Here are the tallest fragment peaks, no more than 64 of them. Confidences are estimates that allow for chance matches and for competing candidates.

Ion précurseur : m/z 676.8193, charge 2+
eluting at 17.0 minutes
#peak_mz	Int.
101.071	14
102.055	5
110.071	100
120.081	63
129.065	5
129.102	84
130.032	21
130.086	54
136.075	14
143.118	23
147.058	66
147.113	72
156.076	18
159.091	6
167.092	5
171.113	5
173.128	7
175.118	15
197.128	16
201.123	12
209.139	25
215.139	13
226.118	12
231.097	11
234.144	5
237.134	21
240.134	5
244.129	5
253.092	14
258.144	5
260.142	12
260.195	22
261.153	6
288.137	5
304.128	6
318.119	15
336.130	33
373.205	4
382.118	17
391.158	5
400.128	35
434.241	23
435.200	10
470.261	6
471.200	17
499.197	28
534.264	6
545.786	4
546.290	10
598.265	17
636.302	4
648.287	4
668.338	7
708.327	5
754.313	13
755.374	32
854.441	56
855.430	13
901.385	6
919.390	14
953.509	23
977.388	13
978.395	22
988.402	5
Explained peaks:
y1 +K 147.11
y2 +I 260.20
y3 +C[Propionamide] 434.24
y5 +SF 668.34
y6 +S 755.37
y7 +V 854.44
y8 +V 953.51
y9^2+ +H 545.79
b3 +M[Oxidation]DH 400.13
b4 +V 499.20
b5 +V 598.27
b8 +SSF 919.39
y1-H2O 129.10
y1-NH3 130.09
b3-CH4SO 336.13
b3-H2O 382.12
b4-CH4SO 435.20
b5-CH4SO 534.26
b7-CH4SO 708.33
b7-H2O 754.31
b8-H2O 901.39
a4 471.20
int HV-CO 209.14
int HV 237.13
int DH 253.09
int C[Propionamide]I-CO 260.14
int C[Propionamide]I 288.14
int VVSS 373.21
imm. H 110.07
imm. F 120.08
Call: M[Oxidation]DHVVSSFC[Propionamide]IK [0.90]
Modifications: oxidation on M1 and propionamide on C9
Chemical formula: C58H93N15O18S2
Monoisotopic mass: 1351.6264 Da
Precursor error: -1.8 ppm
Bonds covered: 8 of 10
Source protein: NACHT, LRR and PYD domains-containing protein 3 (Nlrp3, Q8R4B8)
Neutral mass: 1351.624 Da
Order not fixed by the main ion series: M1-D2, S7-F8

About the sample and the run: Species sampled: Mus musculus. enzyme=trypsin. The instrument in this experiment was Q Exactive HF; ions were fragmented by HCD.